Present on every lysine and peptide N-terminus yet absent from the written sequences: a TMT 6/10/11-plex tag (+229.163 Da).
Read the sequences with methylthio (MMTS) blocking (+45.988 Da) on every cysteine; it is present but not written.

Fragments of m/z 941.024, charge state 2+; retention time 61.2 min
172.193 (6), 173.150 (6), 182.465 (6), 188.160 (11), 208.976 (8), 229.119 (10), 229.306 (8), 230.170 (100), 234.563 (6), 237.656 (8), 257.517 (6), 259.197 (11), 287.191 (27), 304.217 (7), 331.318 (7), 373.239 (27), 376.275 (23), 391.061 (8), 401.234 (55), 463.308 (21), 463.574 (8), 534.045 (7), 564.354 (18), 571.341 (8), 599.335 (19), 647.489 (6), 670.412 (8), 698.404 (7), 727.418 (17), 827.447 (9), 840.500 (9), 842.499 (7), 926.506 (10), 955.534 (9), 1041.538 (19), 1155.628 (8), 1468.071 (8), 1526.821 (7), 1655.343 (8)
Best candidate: GNPTVEVDLYTSK
Confidence in the match: 99%
Calculated monoisotopic mass: 1880.0297 Da
Share of listed intensity explained: 73%
Backbone bonds with an ion: 11 of 12
From protein: Enolase (ENO1, A0A5F9CNK2)
Protein positions: 128-140
Observed mass: 1880.033 Da
Marked peaks:
* 376.275 = y1 +K
* 463.308 = y2 +S
* 564.354 = y3 +T
* 727.418 = y4 +Y
* 840.500 = y5 +L
* 955.534 = y6 +D
* 287.191 = b1 +G
* 401.234 = b2 +N
* 599.335 = b4 +PT
* 698.404 = b5 +V
* 827.447 = b6 +E
* 926.506 = b7 +V
* 1041.538 = b8 +D
* 259.197 = a1
* 373.239 = a2
* 571.341 = a4
* 670.412 = a5
* 229.119 = internal VE
* 230.170 = intact tag

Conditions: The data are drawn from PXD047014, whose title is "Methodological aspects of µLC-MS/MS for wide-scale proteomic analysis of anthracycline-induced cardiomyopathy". In terms of species, the sample is from Oryctolagus cuniculus. Recorded for this sample: strain: New Zealand White; material: left ventricular myocardium; tmt channels: daunorubicin-treated and saline control, 3 animals each. Digestion enzyme: trypsin. Measured on Q Exactive (HCD).